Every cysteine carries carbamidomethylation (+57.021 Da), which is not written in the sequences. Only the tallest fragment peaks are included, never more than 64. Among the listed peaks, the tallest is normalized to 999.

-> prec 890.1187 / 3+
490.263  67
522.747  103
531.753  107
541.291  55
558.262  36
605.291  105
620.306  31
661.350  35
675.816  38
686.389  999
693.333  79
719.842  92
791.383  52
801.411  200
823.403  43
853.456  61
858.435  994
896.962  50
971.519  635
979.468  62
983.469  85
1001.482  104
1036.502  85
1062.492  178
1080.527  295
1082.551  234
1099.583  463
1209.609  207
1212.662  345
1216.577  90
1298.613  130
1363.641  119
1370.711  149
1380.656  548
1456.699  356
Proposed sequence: DFKPMTASTTFASAIQIGDPVSIDR
Posterior probability: 90%
Also possible: nothing close
Mods: none
Formula: C117H186N30O39S
Theoretical neutral mass: 2667.3214 Da
Precursor mass error: +4.8 ppm
Explained intensity: 75%
Cleavages seen: 11 of 24
Observed mass: 2667.334 Da
Ion assignments: y4 490.263; y6 686.389; y7 801.411; y8 858.435; y9 971.519; y10 1099.583; y11 1212.662; y13 1370.711; b7 791.383; b9 979.468; b12 1298.613; b13 2+ 693.333; b14 1456.699; y10-NH3 1082.551; y10-H2O 2+ 541.291; b10-H2O 1062.492; b10-H2O 2+ 531.753; b11-H2O 2+ 605.291; b14-H2O 2+ 719.842; b17-H2O 2+ 896.962; b19-NH3 2+ 983.469

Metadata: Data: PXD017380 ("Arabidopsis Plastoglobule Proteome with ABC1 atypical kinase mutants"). Sampled organism(s): Arabidopsis thaliana. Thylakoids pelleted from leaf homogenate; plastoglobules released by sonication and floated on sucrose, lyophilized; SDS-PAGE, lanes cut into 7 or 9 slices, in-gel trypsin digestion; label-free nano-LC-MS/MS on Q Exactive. Sample details: strain: Col-0; time: 2.5 weeks growth; medium: soil, 16 hour photoperiod. The protein sample was treated with trypsin for digestion. What were the spectra measured on? Q Exactive.